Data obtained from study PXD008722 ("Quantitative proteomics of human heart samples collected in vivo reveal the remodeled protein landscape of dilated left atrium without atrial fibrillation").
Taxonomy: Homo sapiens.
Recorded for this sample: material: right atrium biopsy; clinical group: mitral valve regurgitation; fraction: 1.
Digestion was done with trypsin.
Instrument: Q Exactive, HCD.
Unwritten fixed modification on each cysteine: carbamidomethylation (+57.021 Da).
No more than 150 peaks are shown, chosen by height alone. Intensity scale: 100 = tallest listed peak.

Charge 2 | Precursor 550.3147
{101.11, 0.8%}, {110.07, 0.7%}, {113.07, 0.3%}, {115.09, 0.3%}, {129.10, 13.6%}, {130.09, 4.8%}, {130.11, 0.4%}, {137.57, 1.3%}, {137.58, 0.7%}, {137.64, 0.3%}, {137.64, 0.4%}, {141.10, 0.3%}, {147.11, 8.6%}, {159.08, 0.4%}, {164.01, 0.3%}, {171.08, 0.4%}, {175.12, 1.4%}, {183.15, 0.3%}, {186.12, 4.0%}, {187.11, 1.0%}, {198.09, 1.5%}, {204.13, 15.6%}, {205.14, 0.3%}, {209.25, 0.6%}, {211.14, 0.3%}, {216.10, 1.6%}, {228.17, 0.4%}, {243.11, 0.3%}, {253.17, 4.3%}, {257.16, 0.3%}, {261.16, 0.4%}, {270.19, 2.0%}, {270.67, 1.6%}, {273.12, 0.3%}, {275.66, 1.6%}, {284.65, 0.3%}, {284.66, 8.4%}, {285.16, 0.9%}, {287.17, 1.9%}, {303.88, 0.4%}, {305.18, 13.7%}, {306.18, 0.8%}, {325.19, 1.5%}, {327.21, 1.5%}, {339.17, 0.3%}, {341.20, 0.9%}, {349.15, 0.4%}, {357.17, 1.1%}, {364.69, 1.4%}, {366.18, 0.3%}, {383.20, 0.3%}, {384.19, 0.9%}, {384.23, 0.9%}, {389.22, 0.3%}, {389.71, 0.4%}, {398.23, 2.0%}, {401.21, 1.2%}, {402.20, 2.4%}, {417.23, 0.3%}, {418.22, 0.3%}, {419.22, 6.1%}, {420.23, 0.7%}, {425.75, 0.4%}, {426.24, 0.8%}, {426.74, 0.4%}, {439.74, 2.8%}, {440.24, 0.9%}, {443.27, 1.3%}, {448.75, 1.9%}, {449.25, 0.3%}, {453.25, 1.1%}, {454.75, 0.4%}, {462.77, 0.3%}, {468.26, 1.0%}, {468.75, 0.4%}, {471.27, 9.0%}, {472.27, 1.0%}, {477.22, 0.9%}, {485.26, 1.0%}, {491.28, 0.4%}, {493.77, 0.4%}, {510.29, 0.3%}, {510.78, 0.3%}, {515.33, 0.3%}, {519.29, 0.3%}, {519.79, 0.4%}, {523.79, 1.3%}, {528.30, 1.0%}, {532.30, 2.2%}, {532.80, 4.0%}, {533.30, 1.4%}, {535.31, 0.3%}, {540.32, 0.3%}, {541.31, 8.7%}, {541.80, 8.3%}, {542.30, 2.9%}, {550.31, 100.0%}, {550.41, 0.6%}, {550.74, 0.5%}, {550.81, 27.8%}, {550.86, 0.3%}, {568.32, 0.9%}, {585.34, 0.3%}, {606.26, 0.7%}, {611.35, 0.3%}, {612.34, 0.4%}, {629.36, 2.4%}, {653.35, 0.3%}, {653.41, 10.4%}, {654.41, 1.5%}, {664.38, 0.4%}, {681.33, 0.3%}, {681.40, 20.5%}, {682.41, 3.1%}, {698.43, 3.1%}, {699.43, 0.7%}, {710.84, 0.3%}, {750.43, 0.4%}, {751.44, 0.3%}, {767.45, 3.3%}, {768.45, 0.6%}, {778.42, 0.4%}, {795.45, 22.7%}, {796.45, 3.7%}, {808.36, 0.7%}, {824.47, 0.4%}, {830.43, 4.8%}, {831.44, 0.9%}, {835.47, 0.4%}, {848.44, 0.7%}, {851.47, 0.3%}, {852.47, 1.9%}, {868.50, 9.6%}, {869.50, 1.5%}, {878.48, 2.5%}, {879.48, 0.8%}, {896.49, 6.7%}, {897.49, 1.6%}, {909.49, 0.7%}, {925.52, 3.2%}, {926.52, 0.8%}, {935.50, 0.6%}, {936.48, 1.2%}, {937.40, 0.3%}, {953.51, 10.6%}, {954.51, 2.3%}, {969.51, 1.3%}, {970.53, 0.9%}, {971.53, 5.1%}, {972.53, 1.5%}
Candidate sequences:
1) LRGGSPLNTGK: 99%
Mods: none; Calculated mass: 1098.6146 Da; Error: +0.3 ppm; Intensity explained: 88%; Bond coverage: 9 of 10; Organism: Homo sapiens; Observed mass: 1098.615 Da; Stretches of unproven order: none
Peak assignments: 101.11 = immonium K | 129.10 = y1-H2O | 130.09 = y1-NH3 | 130.11 = y1-H2O M+1 | 147.11 = y1 | 159.08 = internal-TG | 183.15 = internal-PL-CO | 186.12 = y2-H2O | 187.11 = y2-NH3 | 198.09 = internal-NT-H2O | 204.13 = y2 | 205.14 = y2 M+1 | 211.14 = internal-PL | 216.10 = internal-NT | 253.17 = b2-NH3 | 270.19 = b2 | 273.12 = internal-NTG | 275.66 = b6-H2O++ | 284.66 = b6++ | 285.16 = b6++ M+1 | 287.17 = y3-H2O | 305.18 = y3 | 306.18 = y3 M+1 | 325.19 = internal-PLN | 341.20 = b7++ | 384.23 = b4 | 389.22 = b8-H2O++ | 389.71 = b8-NH3++ | 398.23 = b8++ | 401.21 = y4-H2O | 402.20 = y4-NH3 | 419.22 = y4 | 420.23 = y4 M+1 | 439.74 = b9-H2O++ | 443.27 = a5 | 448.75 = b9++ | 449.25 = b9++ M+1 | 453.25 = b5-H2O | 468.26 = b10-H2O++ | 468.75 = b10-NH3++ | 471.27 = b5 | 472.27 = b5 M+1 | 485.26 = y10-NH3++ | 493.77 = y10++ | 532.30 = y5 | 540.32 = a6 | 541.31 = precursor-H2O++ | 541.80 = precursor-NH3++ | 542.30 = precursor-NH3++ M+1 | 550.31 = precursor++ | 550.81 = precursor++ M+1 | 568.32 = b6 | 611.35 = y6-H2O | 612.34 = y6-NH3 | 629.36 = y6 | 653.41 = a7 | 654.41 = a7 M+1 | 664.38 = b7-NH3 | 681.40 = b7 | 682.41 = b7 M+1 | 767.45 = a8 | 768.45 = a8 M+1 | 778.42 = b8-NH3 | 795.45 = b8 | 796.45 = b8 M+1 | 830.43 = y9 | 831.44 = y9 M+1 | 868.50 = a9 | 869.50 = a9 M+1 | 878.48 = b9-H2O | 896.49 = b9 | 897.49 = b9 M+1 | 925.52 = a10 | 926.52 = a10 M+1 | 935.50 = b10-H2O | 936.48 = b10-NH3 | 953.51 = b10 | 954.51 = b10 M+1 | 969.51 = y10-NH3
Looks chimeric with: VKNQLKETTEAACR, charge 3, m/z 549.95; its peaks: 175.12 = y1 | 228.17 = b2 | 477.22 = y4 | 606.26 = y5 | 808.36 = y7 | 937.40 = y8